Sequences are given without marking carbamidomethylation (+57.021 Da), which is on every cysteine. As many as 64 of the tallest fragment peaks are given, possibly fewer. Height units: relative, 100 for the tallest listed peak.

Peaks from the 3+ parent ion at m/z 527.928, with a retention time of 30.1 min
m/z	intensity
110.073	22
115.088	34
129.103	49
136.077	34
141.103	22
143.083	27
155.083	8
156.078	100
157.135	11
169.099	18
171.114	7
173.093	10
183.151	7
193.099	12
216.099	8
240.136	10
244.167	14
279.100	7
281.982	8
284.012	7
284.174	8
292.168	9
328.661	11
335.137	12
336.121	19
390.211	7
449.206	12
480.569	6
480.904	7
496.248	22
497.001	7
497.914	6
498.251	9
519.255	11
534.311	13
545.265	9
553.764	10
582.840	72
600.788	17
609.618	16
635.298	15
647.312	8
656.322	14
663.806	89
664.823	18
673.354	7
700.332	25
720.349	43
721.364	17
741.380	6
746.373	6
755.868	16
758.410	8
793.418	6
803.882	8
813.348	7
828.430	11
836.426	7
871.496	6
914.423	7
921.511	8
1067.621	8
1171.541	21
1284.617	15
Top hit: AALGYDYKGETEKH
ID confidence: firm, 99%
Chemical formula: C70H104N18O24
Intensity explained: 49%
Backbone bonds with an ion: 10 of 13
Stretches of unproven order: G9-E12
Identified fragments:
110.073	22	immonium H
115.088	34	a(2)
129.103	49	unknown
136.077	34	immonium Y
141.103	22	unknown
143.083	27	b(2)
155.083	8	unknown
156.078	100	y(1)
157.135	11	unknown
169.099	18	unknown
171.114	7	int LG
173.093	10	unknown
183.151	7	unknown
193.099	12	unknown
216.099	8	unknown
240.136	10	unknown
244.167	14	unknown
279.100	7	int YD
281.982	8	unknown
284.012	7	unknown
284.174	8	y(2)
292.168	9	int YK
328.661	11	unknown
335.137	12	unknown
336.121	19	int GYD
390.211	7	unknown
449.206	12	int LGYD
480.569	6	y(12)(3+)
480.904	7	y(12)(3+) 13C
496.248	22	y(8)(2+)
497.001	7	unknown
497.914	6	unknown
498.251	9	unknown
519.255	11	unknown
534.311	13	unknown
545.265	9	unknown
553.764	10	y(9)(2+)
582.840	72	unknown
600.788	17	unknown
609.618	16	unknown
635.298	15	y(10)(2+)
647.312	8	unknown
656.322	14	unknown
663.806	89	y(11)(2+)
664.823	18	unknown
673.354	7	unknown
700.332	25	y(6)
720.349	43	y(12)(2+)
721.364	17	unknown
741.380	6	unknown
746.373	6	unknown
755.868	16	y(13)(2+)
758.410	8	unknown
793.418	6	unknown
803.882	8	unknown
813.348	7	unknown
828.430	11	y(7)
836.426	7	unknown
871.496	6	unknown
914.423	7	unknown
921.511	8	unknown
1067.621	8	unknown
1171.541	21	unknown
1284.617	15	unknown

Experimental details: The origin of the sample is Homo sapiens. Fragmentation | HCD.